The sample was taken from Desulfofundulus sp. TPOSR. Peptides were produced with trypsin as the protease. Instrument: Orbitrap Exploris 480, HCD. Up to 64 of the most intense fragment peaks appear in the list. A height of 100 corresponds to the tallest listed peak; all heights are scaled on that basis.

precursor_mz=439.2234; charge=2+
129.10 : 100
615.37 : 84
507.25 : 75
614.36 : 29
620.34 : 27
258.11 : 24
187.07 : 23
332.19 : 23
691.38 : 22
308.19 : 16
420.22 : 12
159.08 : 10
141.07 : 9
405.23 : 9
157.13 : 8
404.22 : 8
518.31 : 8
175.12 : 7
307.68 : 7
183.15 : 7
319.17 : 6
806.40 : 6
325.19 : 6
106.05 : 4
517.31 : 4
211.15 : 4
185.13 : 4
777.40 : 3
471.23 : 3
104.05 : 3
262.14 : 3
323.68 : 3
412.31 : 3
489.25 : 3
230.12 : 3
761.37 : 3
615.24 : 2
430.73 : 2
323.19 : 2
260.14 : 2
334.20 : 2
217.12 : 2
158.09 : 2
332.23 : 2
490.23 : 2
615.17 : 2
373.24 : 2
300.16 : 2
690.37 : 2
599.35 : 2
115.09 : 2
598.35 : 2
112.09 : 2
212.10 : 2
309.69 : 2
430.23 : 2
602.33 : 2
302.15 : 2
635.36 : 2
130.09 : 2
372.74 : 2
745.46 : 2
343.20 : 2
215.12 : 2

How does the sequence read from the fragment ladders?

Precursor record: m/z 439.2234 | charge 2+ | neutral mass 876.432 Da.

Stepping through the y ions from the C-terminus, beginning from water plus a proton (19.018):
y1 175.12: +156.10 = R
y3 319.17: +144.05 = a gap (could be G + S, in either order)
y4 420.22: +101.05 = T
y5 507.25: +87.03 = S
y6 620.34: +113.09 = L/I
y7 691.38: +71.04 = A
y8 806.40: +115.02 = D
Intact peptide (MH+) less the final y ion: 71.04 = A

b-ion series, N-terminus onward, starting at 1.007 (a proton):
b 187.07: +186.06 = a gap (could be W, or A + D, or E + G, in either order)
b 258.11: +71.04 = A

Combined: ADALST[144.05]R. These steps give only the mass of each gap. L stands for leucine or isoleucine, which have the same mass.

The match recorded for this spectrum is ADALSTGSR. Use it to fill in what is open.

GS accounts for the 144.05 gap (calc. 144.053).
Whole peptide: calculated 876.430 Da, measured 876.432.

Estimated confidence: 0.99
Labelled peaks: Imm-R-NH3 = 112.09 | y1-NH3+ = 158.09 | a2+ = 159.08 | y1+ = 175.12 | b2+ = 187.07 | a3+ = 230.12 | b3+ = 258.11 | internal-DAL = 300.16 | y3-NH3+ = 302.15 | y3+ = 319.17 | y4+ = 420.22 | y5-H2O+ = 489.25 | y5-NH3+ = 490.23 | y5+ = 507.25 | y6-H2O+ = 602.33 | y6+ = 620.34 | y7+ = 691.38 | y8+ = 806.40